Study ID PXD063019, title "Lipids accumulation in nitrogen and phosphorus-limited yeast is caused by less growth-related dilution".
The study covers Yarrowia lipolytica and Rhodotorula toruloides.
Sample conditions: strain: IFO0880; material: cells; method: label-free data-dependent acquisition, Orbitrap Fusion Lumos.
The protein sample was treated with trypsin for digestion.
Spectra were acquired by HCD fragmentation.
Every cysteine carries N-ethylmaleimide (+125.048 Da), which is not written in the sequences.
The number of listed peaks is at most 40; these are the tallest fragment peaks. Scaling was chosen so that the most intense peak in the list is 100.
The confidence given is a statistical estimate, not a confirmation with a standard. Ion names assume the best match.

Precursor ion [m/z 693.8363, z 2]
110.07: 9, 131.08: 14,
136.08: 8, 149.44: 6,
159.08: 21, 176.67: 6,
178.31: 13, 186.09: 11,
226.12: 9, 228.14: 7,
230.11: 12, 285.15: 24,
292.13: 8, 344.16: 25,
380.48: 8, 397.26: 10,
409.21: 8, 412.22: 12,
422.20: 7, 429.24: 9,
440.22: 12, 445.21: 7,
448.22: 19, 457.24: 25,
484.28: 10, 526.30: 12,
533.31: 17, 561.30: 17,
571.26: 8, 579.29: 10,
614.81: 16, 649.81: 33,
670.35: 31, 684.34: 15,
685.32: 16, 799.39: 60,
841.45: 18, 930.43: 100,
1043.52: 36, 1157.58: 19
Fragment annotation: {"y8": 930.43, "y7": 799.39, "y9": 1043.52, "y6": 670.35, "b4": 344.16, "b5": 457.24, "b2": 159.08, "prec-NH3^2+": 685.32, "y11^2+": 614.81, "a2": 131.08, "b3": 230.11, "b5-NH3": 440.22, "int(AN)": 186.09, "y10^2+": 579.29, "y4": 484.28, "y3": 397.26, "a5": 429.24, "imm(H)": 110.07, "b6-NH3": 571.26, "int(NL)": 228.14}
Plausible peptides:
1. SAANLMEGESHLK, probability 99%
Mods: none
Elemental formula: C57H95N17O21S
Theoretical neutral mass: 1385.6609 Da
Bond coverage: 8 of 12
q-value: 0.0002
Observed mass: 1385.658 Da